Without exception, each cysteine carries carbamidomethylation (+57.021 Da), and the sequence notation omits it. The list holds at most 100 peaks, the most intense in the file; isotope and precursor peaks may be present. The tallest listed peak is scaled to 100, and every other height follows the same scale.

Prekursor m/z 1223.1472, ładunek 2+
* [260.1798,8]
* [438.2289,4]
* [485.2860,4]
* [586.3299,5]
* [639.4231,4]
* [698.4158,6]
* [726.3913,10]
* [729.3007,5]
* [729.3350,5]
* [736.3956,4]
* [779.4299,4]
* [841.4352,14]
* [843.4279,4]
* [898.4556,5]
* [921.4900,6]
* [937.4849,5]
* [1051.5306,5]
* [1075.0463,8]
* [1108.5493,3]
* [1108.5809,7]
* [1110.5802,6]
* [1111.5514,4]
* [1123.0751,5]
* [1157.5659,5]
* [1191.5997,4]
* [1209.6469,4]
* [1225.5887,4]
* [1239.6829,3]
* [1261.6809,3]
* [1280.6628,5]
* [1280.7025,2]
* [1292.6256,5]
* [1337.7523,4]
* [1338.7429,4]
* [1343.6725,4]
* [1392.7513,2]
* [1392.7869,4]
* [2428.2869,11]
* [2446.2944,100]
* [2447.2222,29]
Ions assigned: y4 (438.2289), b7 (726.3913), y7 (736.3956), b8 (841.4352), b9 (898.4556), y10 (1051.5306), y11 (1108.5493), b14 (1337.7523)
ID: LLAGEIEDGGVIAVGVTDGQLSFGK (very likely, 90%)
Mods: none
Molecular formula: C108H177N27O37
Calculated mass: 2444.2799 Da
Intensity explained: 15%
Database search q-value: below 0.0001
Protein: Chaperone protein ClpB (clpB, Q9A9T4)
Species: Caulobacter vibrioides
Order not fixed by the main ion series: L1-E7, G10-V14, V16-D18, G19-L21, S22-K25

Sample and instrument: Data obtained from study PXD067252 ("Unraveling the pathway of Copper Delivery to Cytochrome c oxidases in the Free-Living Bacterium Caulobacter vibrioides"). Sample origin: Caulobacter vibrioides NA1000. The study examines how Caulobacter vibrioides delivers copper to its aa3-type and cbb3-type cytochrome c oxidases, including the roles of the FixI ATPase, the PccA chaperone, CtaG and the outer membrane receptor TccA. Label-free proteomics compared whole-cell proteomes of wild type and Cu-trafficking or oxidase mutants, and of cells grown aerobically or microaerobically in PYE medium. Conditions of this sample: strain: NA1000; material: whole cells. The protease here was trypsin. Instrument of acquisition: timsTOF Pro.